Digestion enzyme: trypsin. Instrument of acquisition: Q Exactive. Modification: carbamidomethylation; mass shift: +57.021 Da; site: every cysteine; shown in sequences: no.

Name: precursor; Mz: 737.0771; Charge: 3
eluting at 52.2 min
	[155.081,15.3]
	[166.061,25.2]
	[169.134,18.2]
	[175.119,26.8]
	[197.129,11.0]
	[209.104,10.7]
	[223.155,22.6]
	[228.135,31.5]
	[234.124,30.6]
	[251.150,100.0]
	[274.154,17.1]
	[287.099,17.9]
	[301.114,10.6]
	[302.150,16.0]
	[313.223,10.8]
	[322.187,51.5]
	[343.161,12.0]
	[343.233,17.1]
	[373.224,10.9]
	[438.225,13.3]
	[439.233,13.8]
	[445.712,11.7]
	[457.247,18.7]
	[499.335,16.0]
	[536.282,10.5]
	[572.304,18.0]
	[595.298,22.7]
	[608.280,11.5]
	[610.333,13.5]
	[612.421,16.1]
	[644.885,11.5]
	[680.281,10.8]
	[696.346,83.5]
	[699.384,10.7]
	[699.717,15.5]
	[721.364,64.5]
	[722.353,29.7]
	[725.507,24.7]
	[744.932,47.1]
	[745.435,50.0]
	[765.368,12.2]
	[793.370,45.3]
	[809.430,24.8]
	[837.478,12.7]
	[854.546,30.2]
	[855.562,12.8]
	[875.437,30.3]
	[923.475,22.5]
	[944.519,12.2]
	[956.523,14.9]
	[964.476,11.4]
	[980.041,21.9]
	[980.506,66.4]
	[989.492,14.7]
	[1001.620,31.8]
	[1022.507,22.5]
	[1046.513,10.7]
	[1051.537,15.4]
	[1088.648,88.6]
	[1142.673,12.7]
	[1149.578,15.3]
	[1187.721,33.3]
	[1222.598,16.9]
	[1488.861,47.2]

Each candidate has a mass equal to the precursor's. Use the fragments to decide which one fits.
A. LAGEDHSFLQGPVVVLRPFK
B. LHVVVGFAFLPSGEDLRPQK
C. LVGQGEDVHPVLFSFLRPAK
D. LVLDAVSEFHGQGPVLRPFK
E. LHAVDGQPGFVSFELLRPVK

Answer: E
b and y ions with a match: 0 for A, 2 for B, 0 for C, 0 for D and 20 for E.

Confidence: firm, 99%
Peak labels: 251.150 (b2), 1088.648 (y9), 721.364 (b7), 322.187 (b3), 745.435 (y13++ isotope), 1488.861 (y13), 744.932 (y13++), 1187.721 (y10), 1001.620 (y8), 875.437 (b9), 854.546 (y7), 725.507 (y6), 223.155 (a2), 1022.507 (b10), 980.041 (y18++), 169.134 (int(PV-CO)), 343.233 (y3), 612.421 (y5), 302.150 (int(PGF)), 499.335 (y4), 699.717 (y19+++ isotope), 155.081 (int(PG)), 438.225 (b9++), 837.478 (y15++), 944.519 (y17++), 343.161 (int(AVDG)), 197.129 (int(PV)), 699.384 (y19+++), 209.104 (int(HA)), 301.114 (int(DGQ)), 536.282 (b5)